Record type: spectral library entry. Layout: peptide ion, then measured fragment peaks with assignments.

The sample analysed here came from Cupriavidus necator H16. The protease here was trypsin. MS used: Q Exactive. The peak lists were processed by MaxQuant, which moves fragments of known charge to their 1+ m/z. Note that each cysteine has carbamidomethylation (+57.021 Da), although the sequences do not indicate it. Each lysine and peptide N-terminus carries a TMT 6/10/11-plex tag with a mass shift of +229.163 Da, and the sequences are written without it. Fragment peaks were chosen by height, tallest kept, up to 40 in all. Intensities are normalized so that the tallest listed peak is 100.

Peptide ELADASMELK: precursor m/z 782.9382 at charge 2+
110.072 5.6
120.082 7.7
136.076 5.0
143.118 3.8
159.093 4.6
169.098 3.8
172.073 4.7
173.151 8.9
175.120 10.0
186.154 6.9
230.171 57.7 tag ion
257.162 7.9
285.157 4.4
331.220 9.5 a1
359.215 24.1 b1
376.277 30.3 y1
472.299 11.3 b2
489.362 11.4 y2
543.335 7.5 b3
562.342 4.2
618.404 5.1 y3
658.362 24.4 b4
701.444 4.0
729.399 8.1 b5
749.445 4.0 y4
816.431 8.9 b6
832.447 6.4
836.476 6.8 y5
907.513 13.2 y6
947.471 4.5 b7
1022.541 5.3 y7
1076.515 11.2 b8
1093.579 7.2 y8
1189.600 5.3 b9
1206.667 5.9 y9
1335.706 3.9
1391.729 5.2
1409.749 36.3
1546.867 5.8
1564.870 100.0 parent
Assignment confidence: firm, 99%

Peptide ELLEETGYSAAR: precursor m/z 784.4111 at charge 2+
110.072 10.1
112.088 3.8 R-NH3 immonium
120.082 3.1
136.077 11.8 Y immonium
143.119 3.7
158.093 7.4 y1-NH3
173.151 5.3
175.120 21.8 y1
186.154 3.8
229.131 4.0 y2-NH3
230.172 30.9 tag ion
232.142 7.5
288.205 5.5
331.220 7.9 a1
359.215 15.7 b1
376.278 5.3
444.304 2.9 a2
472.299 9.2 b2
543.335 2.6
585.383 6.8 b3
624.311 3.1 y6
714.426 9.1 b4
725.360 6.6 y7
775.408 4.3 parent-H2O²⁺
843.467 6.3 b5
854.403 5.6 y8
983.441 5.9 y9
983.530 3.6 b7-H2O
991.430 2.5
1001.539 7.6 b7
1004.490 4.5
1065.436 4.4
1096.529 6.2 y10
1209.615 8.0 y11
1222.567 18.9
1338.655 3.7
1395.680 5.7
1412.701 38.2
1523.795 3.4
1567.818 100.0 parent
Assignment confidence: firm, 99%

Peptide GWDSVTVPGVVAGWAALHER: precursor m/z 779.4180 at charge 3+
110.072 36.0 H immonium
120.082 56.6
136.077 56.8
155.083 56.5
159.093 32.4 W immonium
167.094 83.6
175.120 68.0 y1
183.151 34.0
230.172 82.5 tag ion
254.152 51.2 internal-VPG
326.173 37.7
376.278 54.8
460.263 33.9
588.301 27.5 b3
607.358 64.7
630.370 59.3
673.411 26.1
675.333 39.2 b4
696.383 28.1 y6
701.405 94.9
722.385 53.4
771.421 26.6
774.404 40.7 b5
790.504 45.3
857.440 100.0 b6-H2O
875.451 87.6 b6
916.469 78.8
939.483 92.5 y8
974.520 58.1 b7
1010.519 67.8 y9
1017.519 33.2
1026.571 35.2
1109.587 44.7 y10
1362.733 67.3 y13
1558.342 42.7
2089.110 51.6
2204.139 53.7
2335.271 54.0
2414.266 36.5
2508.306 33.4
Assignment confidence: firm, 99%

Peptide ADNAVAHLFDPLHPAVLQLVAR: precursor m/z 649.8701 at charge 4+
110.072 100.0 H immonium
120.082 38.7 F immonium
141.103 8.1 internal-PA-CO
169.098 15.1 internal-PA
175.120 15.9 y1
230.079 10.7 internal-DN
230.172 15.2 tag ion
268.168 8.6 internal-PAV
376.278 17.1
447.316 12.5
530.276 6.5 b3
560.400 7.0
572.326 23.9
586.371 7.0 y5
601.317 21.4 b4
657.415 9.6 y12²⁺
673.483 6.8
685.411 28.6
690.865 6.3 b11²⁺
699.453 12.0 y6
700.385 18.1 b5
753.401 6.1
771.423 33.3 b6
784.481 27.7
798.522 12.0 y7
804.380 16.9
834.460 7.4
843.590 6.5
869.561 11.9 y8
908.484 40.4 b7
917.465 13.7
931.551 14.6
966.614 60.7 y9
1016.532 6.5
1021.570 13.8 b8
1085.661 5.8
1163.604 7.8
1274.747 6.9
1283.665 54.8 b10
1493.802 10.4 b12
Assignment confidence: firm, 99%

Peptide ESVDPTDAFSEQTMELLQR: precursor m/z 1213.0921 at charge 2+
120.082 2.7 F immonium
173.151 3.5
175.120 12.0 y1
186.154 3.8
230.171 22.1 tag ion
286.153 3.0 y2-NH3
303.179 3.1 y2
314.136 2.8 internal-DPT
331.220 12.2 a1
359.215 20.8 b1
399.237 2.1 y3-NH3
416.264 3.4 y3
418.252 5.7 a2
446.247 20.8 b2
517.320 10.9 a3
529.348 8.1 y4
545.316 13.6 b3
588.357 5.3
642.331 3.1 b4-H2O
658.390 2.1 y5
660.343 100.0 b4
890.482 2.2 y7
973.470 17.8 b7
1018.536 5.5 y8
1044.509 8.7 b8
1147.579 2.0 y9
1191.579 5.9 b9
1234.612 6.7 y10
1381.681 4.8 y11
1452.718 26.5 y12
1567.749 2.1 y13
1618.751 2.8 b13-H2O
1721.818 2.8
1747.834 4.8 y15-H2O
1765.846 52.7 y15
1880.878 3.9 y16
2066.981 3.1 y18
2271.066 6.4
2407.157 5.3
2425.181 53.6 parent
Assignment confidence: firm, 99%

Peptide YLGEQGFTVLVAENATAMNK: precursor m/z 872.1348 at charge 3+
101.072 7.9 Q immonium
110.072 7.6
120.082 38.4 F immonium
136.076 11.0 Y immonium
145.062 9.8
159.093 12.0
175.120 16.7
216.099 9.6
230.172 58.2 tag ion
274.141 9.7
280.167 9.7
287.136 9.3 internal-NAT
288.136 21.2
302.136 14.8
376.278 27.9 y1
490.321 27.2 y2
621.361 30.2 y3
692.392 40.6
793.447 19.7 y5
820.443 26.5 b5
864.481 12.5 y6
877.465 57.3 b6
978.532 8.1 y7
1024.532 21.2 b7
1090.549 8.8 y8-NH3
1097.497 8.1
1107.571 100.0 y8
1125.581 56.1 b8
1178.609 12.5 y9
1178.645 9.1
1206.641 46.3 b9-H2O
1224.649 21.6 b9
1279.735 8.7
1336.748 15.0
1465.798 57.3
1587.897 14.9
1606.909 7.6
1774.982 8.9
1971.099 7.4
2613.510 25.2
Assignment confidence: firm, 99%